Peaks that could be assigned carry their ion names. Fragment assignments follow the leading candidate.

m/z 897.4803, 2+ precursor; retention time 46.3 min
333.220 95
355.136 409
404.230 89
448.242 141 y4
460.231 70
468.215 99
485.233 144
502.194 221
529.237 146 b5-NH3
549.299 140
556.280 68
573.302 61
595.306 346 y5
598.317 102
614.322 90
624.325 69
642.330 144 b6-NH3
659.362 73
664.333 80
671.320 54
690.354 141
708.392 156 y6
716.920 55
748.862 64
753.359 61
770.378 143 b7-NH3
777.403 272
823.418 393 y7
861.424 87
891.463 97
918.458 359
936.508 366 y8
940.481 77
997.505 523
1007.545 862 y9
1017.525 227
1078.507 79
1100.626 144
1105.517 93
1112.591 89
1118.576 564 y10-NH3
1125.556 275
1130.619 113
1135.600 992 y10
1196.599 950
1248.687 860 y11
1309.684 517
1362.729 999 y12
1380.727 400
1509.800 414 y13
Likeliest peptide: VANFNLQALDIFDSVK
Confidence: 0.99
Alternatives: none
Modified residues: none
Share of listed intensity explained: 50%
Measured neutral mass: 1792.946 Da

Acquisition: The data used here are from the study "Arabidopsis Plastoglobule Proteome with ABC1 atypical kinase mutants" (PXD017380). Source species: Arabidopsis thaliana. The proteins underwent trypsin digestion. These spectra were measured on Q Exactive.